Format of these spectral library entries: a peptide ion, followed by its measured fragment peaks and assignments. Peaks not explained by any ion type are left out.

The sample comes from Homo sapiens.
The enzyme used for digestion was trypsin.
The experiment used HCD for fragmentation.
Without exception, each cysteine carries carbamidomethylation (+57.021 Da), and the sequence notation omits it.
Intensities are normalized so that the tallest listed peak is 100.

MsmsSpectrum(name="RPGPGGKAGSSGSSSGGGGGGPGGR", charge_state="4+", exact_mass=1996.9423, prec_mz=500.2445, ms2={815.3758: (7, "y11"), 728.3417: (27, "y10"), 671.3223: (29, "y9"), 655.3160: (6, "b16-18^2"), 627.3076: (11, "b15-18^2 13C"), 626.8062: (9, "b15-18^2"), 614.3011: (44, "y8"), 592.2933: (10, "b14^2"), 583.7907: (18, "b14-18^2 13C"), 583.2894: (18, "b14-18^2"), 557.2792: (55, "y7"), 548.7791: (13, "b13^2"), 539.7736: (26, "b13-18^2"), 522.2789: (8, "b6"), 505.2620: (14, "b12^2"), 496.2577: (8, "b12-18^2"), 495.7404: (8, "p-18^4"), 467.7473: (10, "b11-18^2"), 443.2361: (58, "y5"), 386.2146: (100, "y4"), 369.1878: (10, "y4-17"), 307.6540: (8, "y8^2"), 289.1619: (48, "y3"), 279.1432: (10, "y7^2"), 254.1611: (37, "b2"), 250.6327: (12, "y6^2"), 229.0933: (11, "internal GGGG"), 222.1219: (44, "y5^2"), 193.6112: (80, "y4^2"), 175.1190: (15, "y1"), 172.0718: (15, "internal GGG"), 155.0815: (9, "internal PG"), 145.0609: (13, "internal GS"), 127.0868: (12, "internal PG-28"), 127.0505: (11, "internal GS-18"), 115.0506: (29, "internal GG")})
Certainty: firm

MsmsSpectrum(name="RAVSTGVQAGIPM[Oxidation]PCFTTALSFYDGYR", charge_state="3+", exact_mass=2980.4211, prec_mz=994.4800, ms2={1941.8512: (12, "y16"), 1877.8627: (3, "y16-64"), 1697.7682: (29, "y14"), 1440.6691: (9, "y12"), 1293.6095: (11, "y11"), 1284.6713: (13, "b13"), 1192.5548: (10, "y10"), 1091.5111: (9, "y9"), 1040.5852: (100, "b11"), 1020.4839: (11, "y8"), 1012.5904: (31, "a11"), 973.1482: (7, "p-64^3"), 971.9305: (53, "y16^2 13C"), 971.4280: (38, "y16^2"), 939.4288: (7, "y16-64^2"), 927.4993: (30, "b10"), 907.3881: (20, "y7"), 870.4758: (7, "b9"), 849.3861: (19, "y14^2"), 820.3621: (9, "y6"), 799.4356: (5, "b8"), 673.2900: (5, "y5"), 671.3818: (7, "b7"), 572.3151: (3, "b6"), 520.7953: (2, "b11^2"), 510.2303: (2, "y4"), 464.7543: (8, "b10^2 13C"), 464.2547: (7, "b10^2"), 435.7436: (8, "b9^2"), 400.2250: (3, "b8^2"), 395.2040: (12, "y3"), 258.0907: (2, "internal PC"), 245.0951: (34, "internal PM[Oxidation]"), 136.0758: (6, "imm Y"), 120.0809: (5, "imm F"), 101.0712: (3, "imm Q")})
Certainty: firm

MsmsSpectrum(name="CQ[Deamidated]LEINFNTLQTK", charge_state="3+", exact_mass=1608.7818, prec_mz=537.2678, ms2={704.3998: (9, "y6"), 645.2872: (4, "b5"), 590.3526: (11, "y5"), 532.2089: (11, "b4"), 515.1866: (3, "b4-17"), 489.3001: (4, "y4"), 403.1638: (6, "b3"), 385.1538: (3, "b3-18"), 376.2196: (5, "y3"), 359.1935: (5, "y3-17"), 358.2079: (5, "y3-18"), 290.0795: (25, "b2"), 272.0688: (6, "b2-18"), 248.1602: (11, "y2"), 147.1129: (9, "y1"), 130.0865: (4, "y1-17"), 129.1023: (13, "y1-18"), 120.0808: (100, "imm F")})
Certainty: firm